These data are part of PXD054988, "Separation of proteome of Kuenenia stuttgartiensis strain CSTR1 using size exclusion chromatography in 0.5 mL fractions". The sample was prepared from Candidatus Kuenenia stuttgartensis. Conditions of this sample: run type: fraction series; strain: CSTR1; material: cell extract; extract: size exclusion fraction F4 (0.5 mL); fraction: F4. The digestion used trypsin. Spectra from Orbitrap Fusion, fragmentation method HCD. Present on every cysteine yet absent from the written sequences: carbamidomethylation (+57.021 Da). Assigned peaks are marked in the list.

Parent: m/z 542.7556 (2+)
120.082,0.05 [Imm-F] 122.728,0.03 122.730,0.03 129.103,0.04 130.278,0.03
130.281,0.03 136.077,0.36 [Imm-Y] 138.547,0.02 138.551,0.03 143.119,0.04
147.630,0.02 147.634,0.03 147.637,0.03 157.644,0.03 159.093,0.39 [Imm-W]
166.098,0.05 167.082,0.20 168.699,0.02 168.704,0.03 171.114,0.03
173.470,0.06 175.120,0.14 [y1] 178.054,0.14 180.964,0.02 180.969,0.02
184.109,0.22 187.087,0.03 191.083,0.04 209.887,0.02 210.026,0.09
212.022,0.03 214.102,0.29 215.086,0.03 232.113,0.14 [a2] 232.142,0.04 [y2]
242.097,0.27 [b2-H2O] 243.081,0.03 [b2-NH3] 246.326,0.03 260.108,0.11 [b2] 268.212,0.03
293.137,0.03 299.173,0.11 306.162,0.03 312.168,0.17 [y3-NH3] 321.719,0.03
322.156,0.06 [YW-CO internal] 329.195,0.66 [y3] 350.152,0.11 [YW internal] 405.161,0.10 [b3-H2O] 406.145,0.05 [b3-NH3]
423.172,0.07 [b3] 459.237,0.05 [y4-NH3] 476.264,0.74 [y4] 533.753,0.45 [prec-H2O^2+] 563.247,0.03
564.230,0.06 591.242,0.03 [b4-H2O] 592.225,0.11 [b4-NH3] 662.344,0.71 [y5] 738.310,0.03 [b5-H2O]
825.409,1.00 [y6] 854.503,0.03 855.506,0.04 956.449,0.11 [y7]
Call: QMYWFPGR - 99%
Calculated monoisotopic mass: 1083.4960 Da | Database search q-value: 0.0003 | From protein: Putative hydroxylamine oxidoreductase hao (hao, Q1Q5N7) | Organism: Kuenenia stuttgartiensis | Measured neutral mass: 1083.497 Da | Specificity: one end was not made by the enzyme | Residues the ladder does not order: none